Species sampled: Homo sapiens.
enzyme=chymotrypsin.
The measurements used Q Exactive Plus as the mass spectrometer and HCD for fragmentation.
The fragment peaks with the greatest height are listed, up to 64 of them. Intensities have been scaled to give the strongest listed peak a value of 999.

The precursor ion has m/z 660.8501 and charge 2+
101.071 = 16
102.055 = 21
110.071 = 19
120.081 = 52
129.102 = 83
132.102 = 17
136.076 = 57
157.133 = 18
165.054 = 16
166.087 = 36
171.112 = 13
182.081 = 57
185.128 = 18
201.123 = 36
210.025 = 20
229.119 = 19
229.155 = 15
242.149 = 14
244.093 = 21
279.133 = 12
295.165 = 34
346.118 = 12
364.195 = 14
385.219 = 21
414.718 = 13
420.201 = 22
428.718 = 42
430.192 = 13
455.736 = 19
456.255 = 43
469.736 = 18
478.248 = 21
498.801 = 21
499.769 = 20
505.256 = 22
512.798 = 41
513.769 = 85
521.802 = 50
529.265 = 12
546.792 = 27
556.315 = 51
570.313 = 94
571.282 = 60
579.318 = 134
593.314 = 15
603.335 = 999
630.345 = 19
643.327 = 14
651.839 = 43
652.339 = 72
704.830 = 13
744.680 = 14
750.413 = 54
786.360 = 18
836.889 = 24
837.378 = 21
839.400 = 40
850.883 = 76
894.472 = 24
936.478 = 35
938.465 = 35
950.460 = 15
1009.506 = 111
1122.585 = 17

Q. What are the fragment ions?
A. 182.081 [y1] | 295.165 [y2] | 750.413 [y6] | 936.478 [y8] | 546.792 [y9(2+)] | 603.335 [y10(2+)] | 229.119 [b2] | 385.219 [b3] | 456.255 [b4] | 571.282 [b5] | 364.195 [b6(2+)] | 428.718 [b7(2+)] | 478.248 [b8(2+)] | 513.769 [b9(2+)] | 570.313 [b10(2+)] | 839.400 [b7-NH3] | 420.201 [b7-NH3(2+)] | 938.465 [b8-NH3] | 469.736 [b8-NH3(2+)] | 1009.506 [b9-NH3] | 505.256 [b9-NH3(2+)] | 1122.585 [b10-NH3] | 201.123 [a2] | 651.839 [parent-H2O(2+)] | 652.339 [parent-NH3(2+)] | 157.133 [internal AI-CO] | 171.112 [internal VA] | 185.128 [internal AI] | 102.055 [immonium E] | 136.076 [immonium Y]

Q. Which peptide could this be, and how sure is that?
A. DLRADREVAIY
Estimated confidence: confident

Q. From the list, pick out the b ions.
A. b2, b3, b4, b5, b6, b7, b8, b9 and b10.